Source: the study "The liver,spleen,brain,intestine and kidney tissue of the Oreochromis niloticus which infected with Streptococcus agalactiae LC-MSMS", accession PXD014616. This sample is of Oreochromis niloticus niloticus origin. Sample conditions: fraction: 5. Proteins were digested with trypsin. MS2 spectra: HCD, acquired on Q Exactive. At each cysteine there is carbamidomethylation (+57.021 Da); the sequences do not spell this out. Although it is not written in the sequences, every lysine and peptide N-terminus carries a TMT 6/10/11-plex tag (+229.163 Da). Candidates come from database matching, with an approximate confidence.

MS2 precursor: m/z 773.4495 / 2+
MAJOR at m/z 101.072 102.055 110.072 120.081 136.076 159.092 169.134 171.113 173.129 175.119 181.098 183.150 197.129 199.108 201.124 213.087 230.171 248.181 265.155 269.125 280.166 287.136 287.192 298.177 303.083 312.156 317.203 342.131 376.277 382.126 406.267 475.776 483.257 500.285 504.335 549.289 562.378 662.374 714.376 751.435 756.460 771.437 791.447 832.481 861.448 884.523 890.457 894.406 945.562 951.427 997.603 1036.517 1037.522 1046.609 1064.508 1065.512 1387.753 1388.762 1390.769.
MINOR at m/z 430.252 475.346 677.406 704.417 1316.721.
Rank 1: GFDILGLTPVER
Conf.: 99%
Modifications: only the fixed ones | Chemical formula: C68[13C]4H117N16[15N]O20 | Error: +5.1 ppm | Intensity explained: 43% | Source protein: Arginine--tRNA ligase, cytoplasmic (RARS1, A0A669BY94) | Protein positions: 652-663 | Protein's organism: Oreochromis niloticus | Precursor neutral mass: 1544.884 Da | Residues whose order the peaks leave open: F2-D3, P9-E11
Labelled peaks:
102.055: imm(E)
120.081: imm(F)
175.119: y1
230.171: intact tag
280.166: TPV-H2O internal
287.136: y2-NH3
287.192: b1
298.177: TPV internal
406.267: a2
483.257: y4-NH3
500.285: y4
549.289: b3
662.374: b4
771.437: y7
832.481: b6
884.523: y8
945.562: b7
997.603: y9
1046.609: b8